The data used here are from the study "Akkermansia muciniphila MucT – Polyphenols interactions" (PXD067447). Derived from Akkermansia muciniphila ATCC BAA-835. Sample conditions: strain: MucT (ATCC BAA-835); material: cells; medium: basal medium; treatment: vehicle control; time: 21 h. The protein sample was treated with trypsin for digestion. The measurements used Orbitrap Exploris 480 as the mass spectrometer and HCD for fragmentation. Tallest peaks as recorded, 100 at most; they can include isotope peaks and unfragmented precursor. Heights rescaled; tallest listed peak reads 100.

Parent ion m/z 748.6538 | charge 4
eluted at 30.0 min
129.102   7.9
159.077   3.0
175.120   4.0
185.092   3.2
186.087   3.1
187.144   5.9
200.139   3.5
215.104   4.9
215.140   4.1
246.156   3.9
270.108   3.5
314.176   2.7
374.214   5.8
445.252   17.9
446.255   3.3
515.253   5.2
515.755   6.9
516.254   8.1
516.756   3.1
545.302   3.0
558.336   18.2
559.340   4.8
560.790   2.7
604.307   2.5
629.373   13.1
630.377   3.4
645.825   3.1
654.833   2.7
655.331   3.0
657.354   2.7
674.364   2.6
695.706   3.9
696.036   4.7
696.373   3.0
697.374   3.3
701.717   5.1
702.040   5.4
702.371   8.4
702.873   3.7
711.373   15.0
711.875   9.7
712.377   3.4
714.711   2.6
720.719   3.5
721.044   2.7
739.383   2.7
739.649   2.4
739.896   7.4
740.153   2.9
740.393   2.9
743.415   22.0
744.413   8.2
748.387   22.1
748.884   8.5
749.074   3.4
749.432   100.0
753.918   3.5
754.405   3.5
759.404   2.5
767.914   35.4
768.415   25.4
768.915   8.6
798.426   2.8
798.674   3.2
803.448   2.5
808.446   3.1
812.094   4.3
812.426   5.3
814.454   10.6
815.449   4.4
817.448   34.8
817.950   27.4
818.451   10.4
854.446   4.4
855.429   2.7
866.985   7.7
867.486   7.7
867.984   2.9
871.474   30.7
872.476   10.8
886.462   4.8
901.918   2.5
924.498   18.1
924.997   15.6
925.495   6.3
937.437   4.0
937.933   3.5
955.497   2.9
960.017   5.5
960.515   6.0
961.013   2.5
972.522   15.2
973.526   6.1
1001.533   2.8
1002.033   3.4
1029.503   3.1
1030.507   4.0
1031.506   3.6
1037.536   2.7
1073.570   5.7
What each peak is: y1 +R at 175.12, y2 +A at 246.16, y3 +Q at 374.21, y4 +A at 445.25, y5 +L at 558.34, y6 +A at 629.37, y7 +N at 743.42, y8 +A at 814.45, y9 +G at 871.47, y10 +T at 972.52, y11 +T at 1073.57, b2 +TL at 215.14, b6 at 657.35, b9 +ASA at 886.46, b11(2+) +PH at 560.79, b12(2+) +S at 604.31, b13(2+) +T at 654.83, b14(2+) +L at 711.37, b15(2+) +L at 767.91, b16(2+) +V at 817.45, b16(3+) at 545.30, b17(2+) +V at 866.99, b18(2+) +D at 924.50, b19(2+) +A at 960.02, b25(3+) at 812.09, y9-NH3 at 854.45, y10-NH3 at 955.50, b13-H2O(2+) at 645.83, b14-H2O(2+) at 702.37, b15-NH3(2+) at 759.40, b16-H2O(2+) at 808.45, b20-H2O(2+) at 1001.53, a2 at 187.14, internal AS at 159.08, internal AN at 186.09, internal AK at 200.14, internal VD at 215.10, y4 iso1 at 446.26, y5 iso1 at 559.34, y6 iso1 at 630.38, b13(2+) iso1 at 655.33, b14-H2O(2+) iso1 at 702.87, b14(2+) iso1 at 711.88, b14(2+) iso2 at 712.38, y7 iso1 at 744.41, b15(2+) iso1 at 768.42, b15(2+) iso2 at 768.92, b25(3+) iso1 at 812.43, b16(2+) iso1 at 817.95, b16(2+) iso2 at 818.45, b17(2+) iso1 at 867.49, b17(2+) iso2 at 867.98, y9 iso1 at 872.48, b18(2+) iso1 at 925.00, b18(2+) iso2 at 925.50, b19(2+) iso1 at 960.52, b19(2+) iso2 at 961.01, y10 iso1 at 973.53, b20-H2O(2+) iso1 at 1002.03
Call: TLAKQDASAPHSTLLVVDATTGANALAQAR
Probability: 99%
Molecular formula: C127H215N39O44 | Mass error: +2.5 ppm | Matched intensity: 65% | Backbone bonds with an ion: 22 of 29 | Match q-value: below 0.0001 | From protein: Signal recognition particle-docking protein FtsY (Amuc_0425, B2UNF1) | Protein positions: 192-221 | Neutral mass: 2990.586 Da | Residues the ladder does not order: T1-L2, A3-D6, A7-A9, P10-H11